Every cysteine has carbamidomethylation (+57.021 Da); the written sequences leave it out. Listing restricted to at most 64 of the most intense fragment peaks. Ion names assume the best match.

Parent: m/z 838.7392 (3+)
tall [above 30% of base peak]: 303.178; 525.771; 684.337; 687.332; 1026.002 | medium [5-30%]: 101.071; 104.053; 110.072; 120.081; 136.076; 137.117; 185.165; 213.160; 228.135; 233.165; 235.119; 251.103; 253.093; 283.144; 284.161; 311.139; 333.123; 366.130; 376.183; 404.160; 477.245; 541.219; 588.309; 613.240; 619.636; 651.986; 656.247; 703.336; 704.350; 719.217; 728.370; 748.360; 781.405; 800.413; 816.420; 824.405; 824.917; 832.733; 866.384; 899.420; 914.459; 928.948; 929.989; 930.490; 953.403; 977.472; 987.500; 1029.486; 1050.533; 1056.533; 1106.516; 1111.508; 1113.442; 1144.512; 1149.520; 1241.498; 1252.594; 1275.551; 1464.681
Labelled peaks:
303.178,y2+ +QR
588.309,y5+ +AVD
703.336,y6+ +D
816.420,y7+ +L
477.245,y8++ +H
1050.533,y9+ +P
525.771,y9++
1252.594,y11+ +SD
781.405,y14++ +PVL
824.917,y15++ +S
929.989,y17++ +PI
987.500,y18++ +D
333.123,b3+ +[+43.0058]-SAM
404.160,b4+ +A
541.219,b5+ +H
656.247,b6+ +D
866.384,b8+ +PI
1464.681,b14+
1106.516,b21++
832.733,parent-H2O+++
185.165,internal VL-CO
213.160,internal VL
235.119,internal PH
253.093,internal HD
284.161,internal SPV
101.071,Q immonium
104.053,M immonium
110.072,H immonium
930.490,y17++ isotope
Suggested sequence: [+43.0058]-SAMAHDPISPVLSDPHLDAVDQR (prob. 99%)
Molecular formula: C106H168N32O37S
Precursor error: -0.4 ppm
Matched intensity: 50%
Backbone bonds with an ion: 13 of 22
Source protein: Glycosaminoglycan xylosylkinase (FAM20B, O75063)
Taxon: Homo sapiens
Stretches of unproven order: S1-M3, P7-I8, P10-L12, S13-D14, A19-D21, Q22-R23

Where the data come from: Organism: Homo sapiens. Experimental condition: material: cells; strain: 143B.TK- and its rho0 derivative (mixed); method: SILAC labelling, Q Exactive; silac mix: rho0 cells versus parental 143B.TK- cells. The protease used was trypsin. Fragmentation = HCD.